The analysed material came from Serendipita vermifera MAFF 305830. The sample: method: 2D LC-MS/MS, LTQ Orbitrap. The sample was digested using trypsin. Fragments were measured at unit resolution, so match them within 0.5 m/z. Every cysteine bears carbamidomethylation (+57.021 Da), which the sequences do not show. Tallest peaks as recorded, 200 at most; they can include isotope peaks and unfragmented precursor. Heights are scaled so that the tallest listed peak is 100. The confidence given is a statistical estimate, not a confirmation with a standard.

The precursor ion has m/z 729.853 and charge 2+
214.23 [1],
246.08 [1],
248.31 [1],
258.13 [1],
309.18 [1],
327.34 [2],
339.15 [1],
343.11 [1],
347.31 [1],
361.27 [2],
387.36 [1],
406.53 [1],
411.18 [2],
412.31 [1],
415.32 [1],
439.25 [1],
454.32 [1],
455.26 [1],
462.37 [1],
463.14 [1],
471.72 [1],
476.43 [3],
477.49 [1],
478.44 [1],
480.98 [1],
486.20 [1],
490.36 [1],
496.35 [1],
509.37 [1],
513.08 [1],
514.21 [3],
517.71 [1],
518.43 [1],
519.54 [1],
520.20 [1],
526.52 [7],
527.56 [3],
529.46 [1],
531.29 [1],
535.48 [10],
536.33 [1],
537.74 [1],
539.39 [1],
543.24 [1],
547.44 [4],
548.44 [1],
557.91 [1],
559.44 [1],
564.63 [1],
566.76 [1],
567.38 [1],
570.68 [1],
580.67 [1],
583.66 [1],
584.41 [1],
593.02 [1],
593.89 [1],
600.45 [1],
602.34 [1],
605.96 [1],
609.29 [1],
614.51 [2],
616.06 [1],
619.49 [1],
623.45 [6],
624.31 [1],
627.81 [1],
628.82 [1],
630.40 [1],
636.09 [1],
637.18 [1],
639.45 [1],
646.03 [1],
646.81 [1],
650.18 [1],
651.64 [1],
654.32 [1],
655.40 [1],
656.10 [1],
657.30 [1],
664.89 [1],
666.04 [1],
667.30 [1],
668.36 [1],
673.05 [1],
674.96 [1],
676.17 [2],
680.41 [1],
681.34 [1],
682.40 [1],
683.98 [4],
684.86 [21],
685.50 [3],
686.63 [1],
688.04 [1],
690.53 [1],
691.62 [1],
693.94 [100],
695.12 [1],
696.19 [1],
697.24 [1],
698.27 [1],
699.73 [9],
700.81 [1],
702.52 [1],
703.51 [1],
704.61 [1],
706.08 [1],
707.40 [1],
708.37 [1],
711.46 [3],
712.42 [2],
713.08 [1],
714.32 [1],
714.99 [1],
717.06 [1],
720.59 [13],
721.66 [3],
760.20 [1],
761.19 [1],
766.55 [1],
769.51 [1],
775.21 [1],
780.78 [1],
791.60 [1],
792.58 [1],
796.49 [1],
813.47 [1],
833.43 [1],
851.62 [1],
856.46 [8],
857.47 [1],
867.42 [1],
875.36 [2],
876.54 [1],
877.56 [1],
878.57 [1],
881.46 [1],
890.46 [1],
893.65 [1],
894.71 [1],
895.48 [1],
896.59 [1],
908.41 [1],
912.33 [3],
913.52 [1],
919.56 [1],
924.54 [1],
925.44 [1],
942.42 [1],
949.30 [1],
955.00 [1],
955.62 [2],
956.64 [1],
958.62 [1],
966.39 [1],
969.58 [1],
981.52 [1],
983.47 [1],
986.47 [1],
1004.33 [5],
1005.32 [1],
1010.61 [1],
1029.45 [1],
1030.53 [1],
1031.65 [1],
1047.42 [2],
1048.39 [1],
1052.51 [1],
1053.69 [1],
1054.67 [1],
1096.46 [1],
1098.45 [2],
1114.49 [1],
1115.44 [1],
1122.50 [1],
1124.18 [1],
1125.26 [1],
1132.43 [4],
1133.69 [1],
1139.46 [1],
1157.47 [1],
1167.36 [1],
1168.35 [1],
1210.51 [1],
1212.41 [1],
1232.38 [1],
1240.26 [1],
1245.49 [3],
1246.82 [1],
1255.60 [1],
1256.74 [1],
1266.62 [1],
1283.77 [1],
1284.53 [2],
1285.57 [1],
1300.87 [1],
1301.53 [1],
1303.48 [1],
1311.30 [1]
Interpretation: NVLQEDNVADGER
Conf.: very strong
Mods: none; Molecular formula: C58H95N19O25; Monoisotopic mass: 1457.6746 Da; Bond coverage: 7 of 12; Protein match: Ricin B lectin domain-containing protein (M408DRAFT_328562, A0A0C2XL12); Organism: Serendipita vermifera; Measured neutral mass: 1457.691 Da; Peptide ends: one end was not made by the enzyme
Ions assigned:
- 720.59: p-H2O++
- 623.45: y11++
- 1004.33: y9
- 1132.43: y10
- 547.44: y5
- 912.33: b8
- 1245.49: y11
- 1284.53: b12
- 875.36: y8
- 1098.45: b10
- 913.52: b8 13C
- 876.54: y8 13C
- 1285.57: b12 13C
- 548.44: y5 13C
- 1005.32: y9 13C